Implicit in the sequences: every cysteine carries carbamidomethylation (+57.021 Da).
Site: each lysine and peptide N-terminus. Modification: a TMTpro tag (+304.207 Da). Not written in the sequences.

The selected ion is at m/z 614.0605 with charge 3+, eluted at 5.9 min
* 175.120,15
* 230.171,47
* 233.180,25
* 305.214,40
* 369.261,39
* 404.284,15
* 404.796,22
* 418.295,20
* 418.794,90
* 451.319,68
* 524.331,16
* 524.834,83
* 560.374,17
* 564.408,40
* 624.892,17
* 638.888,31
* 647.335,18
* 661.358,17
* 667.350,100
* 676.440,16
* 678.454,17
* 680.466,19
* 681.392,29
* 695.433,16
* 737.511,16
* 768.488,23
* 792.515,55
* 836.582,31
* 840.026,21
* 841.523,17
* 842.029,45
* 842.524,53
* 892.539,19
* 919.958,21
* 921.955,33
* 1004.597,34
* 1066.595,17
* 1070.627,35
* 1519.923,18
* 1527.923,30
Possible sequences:
- KVPDVEIK	possible, 50%
- KVPDVELK	possible, 50%
Measured neutral mass: 1839.160 Da
Interpreted peaks, assuming the first:
305.214 → whole tag
369.261 → b1(2+)
418.794 → b2(2+)
451.319 → y1
524.834 → b4(2+)
564.408 → y2
638.888 → b6(2+)
695.433 → b7(2+)
737.511 → b1
792.515 → y4
836.582 → b2
1004.597 → y6

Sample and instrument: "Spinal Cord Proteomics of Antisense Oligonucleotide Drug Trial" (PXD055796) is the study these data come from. organism=Homo sapiens. enzyme=trypsin. The fragmentation method was HCD, and the measurements were made on Orbitrap Astral.